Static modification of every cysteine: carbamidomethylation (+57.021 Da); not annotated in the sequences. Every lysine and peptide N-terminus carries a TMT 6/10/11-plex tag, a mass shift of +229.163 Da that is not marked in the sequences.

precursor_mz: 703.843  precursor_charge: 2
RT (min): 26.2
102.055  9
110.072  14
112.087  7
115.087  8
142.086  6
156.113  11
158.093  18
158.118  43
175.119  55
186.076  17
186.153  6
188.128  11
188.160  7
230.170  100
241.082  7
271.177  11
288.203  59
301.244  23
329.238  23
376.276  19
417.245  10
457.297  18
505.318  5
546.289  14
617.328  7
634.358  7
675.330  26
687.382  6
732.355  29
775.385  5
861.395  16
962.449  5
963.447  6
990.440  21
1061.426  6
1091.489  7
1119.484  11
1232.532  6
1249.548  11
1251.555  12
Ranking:
#1 VQCDEEELR 0.99
PTMs: only the fixed ones
Molecular formula: C54[13C]4H96N15[15N]O22S
Theoretical neutral mass: 1405.6710 Da
Share of listed intensity explained: 71%
Backbone bonds with an ion: 8 of 8
Source protein: DENN domain-containing protein 5A (Dennd5a, Q6PAL8)
Location: 500-508
Residues whose order the peaks leave open: none
Matched peaks: 102.055 (imm(E)), 112.087 (imm(R-NH3)), 158.093 (y(1)-NH3+), 175.119 (y(1)+), 230.170 (tag ion), 271.177 (y(2)-NH3+), 288.203 (y(2)+), 301.244 (a(1)+), 329.238 (b(1)+), 417.245 (y(3)+), 457.297 (b(2)+), 546.289 (y(4)+), 617.328 (b(3)+), 675.330 (y(5)+), 732.355 (b(4)+), 861.395 (b(5)+), 962.449 (a(6)+), 963.447 (a(6)+ isotope), 990.440 (b(6)+), 1061.426 (y(8)-NH3+), 1091.489 (a(7)+), 1119.484 (b(7)+)

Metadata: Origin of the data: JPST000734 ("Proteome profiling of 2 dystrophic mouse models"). Taxonomy: Mus musculus. Sample conditions: strain: C57BL/6 background; material: tibialis anterior muscle; health: mixed: healthy and Duchenne muscular dystrophy models; time: 80 weeks of age; multiplexed genotypes: wild type, mdx, mdx52 (3 mice each); fraction: IEF fraction 18. Cleaved with trypsin. Which instrument and fragmentation? Q Exactive and HCD.